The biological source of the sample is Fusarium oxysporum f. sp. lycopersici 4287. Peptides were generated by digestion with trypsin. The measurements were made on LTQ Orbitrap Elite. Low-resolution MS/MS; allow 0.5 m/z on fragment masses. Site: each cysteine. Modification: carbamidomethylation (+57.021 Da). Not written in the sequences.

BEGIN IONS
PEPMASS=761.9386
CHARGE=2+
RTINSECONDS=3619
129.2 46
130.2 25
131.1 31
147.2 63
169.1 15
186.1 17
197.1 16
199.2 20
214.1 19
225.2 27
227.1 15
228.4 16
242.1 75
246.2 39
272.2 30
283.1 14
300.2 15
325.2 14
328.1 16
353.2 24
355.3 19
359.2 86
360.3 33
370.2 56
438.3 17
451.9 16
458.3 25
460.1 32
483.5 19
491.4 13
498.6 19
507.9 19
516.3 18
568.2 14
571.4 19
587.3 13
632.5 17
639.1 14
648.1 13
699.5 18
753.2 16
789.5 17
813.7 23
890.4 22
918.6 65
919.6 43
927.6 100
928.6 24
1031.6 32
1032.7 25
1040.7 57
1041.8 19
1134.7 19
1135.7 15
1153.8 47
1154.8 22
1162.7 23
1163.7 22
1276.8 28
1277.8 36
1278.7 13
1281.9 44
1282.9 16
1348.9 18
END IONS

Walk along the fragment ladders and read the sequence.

The precursor sits at m/z 761.9386 with charge 2+, so the neutral mass is 1521.863 Da.

Beginning at water plus a proton (19.018), read the y ions from the C-terminus:
y2 272.2: +253.2 = tentatively P + R, order unknown
y3 359.2: +87.0 = S
y4 458.3: +99.1 = V
y5 571.4: +113.1 = L/I
y6 699.5: +128.1 = K/Q
y7 813.7: +114.2 = N
y8 927.6: +113.9 = N
y9 1040.7: +113.1 = L/I
y10 1153.8: +113.1 = L/I
y11 1281.9: +128.1 = K/Q
Mass difference, last y ion to MH+: 241.0 = tentatively K/Q + L/I, order unknown

The b-ion series, read from the N-terminus, with a start of 1.007 (one proton):
b2 242.1: +241.1 = tentatively K/Q + L/I, order unknown
b3 370.2: +128.1 = K/Q
b4 483.5: +113.3 = L/I
b? 1348.9: +865.4 = a stretch of undetermined residues
Step from the final b ion to the whole peptide (MH+ - H2O): 156.0 = R

From b 1348.9, y 272.2 and the neutral mass: 97.2 = P

From these steps alone: (241.1 Da)(K/Q)LLNN(K/Q)LVSPR. L = Leu or Ile.

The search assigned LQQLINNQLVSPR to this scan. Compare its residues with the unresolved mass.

Gap 241.1 -> LQ (241.143)
Peptide mass: 1521.863 Da (calculated).

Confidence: near certain, 99%
Matched peaks: {"y2": 272.2, "y3": 359.2, "y4": 458.3, "y5": 571.4, "y6": 699.5, "y7": 813.7, "y8": 927.6, "y9": 1040.7, "y10": 1153.8, "y11": 1281.9, "b2": 242.1, "b3": 370.2, "b4": 483.5, "b12": 1348.9, "b2-NH3": 225.2, "b3-NH3": 353.2, "a2": 214.1, "parent-H2O^2+": 753.2, "y8 isotope": 928.6, "y9 isotope": 1041.8, "y10 isotope": 1154.8, "y11 isotope": 1282.9}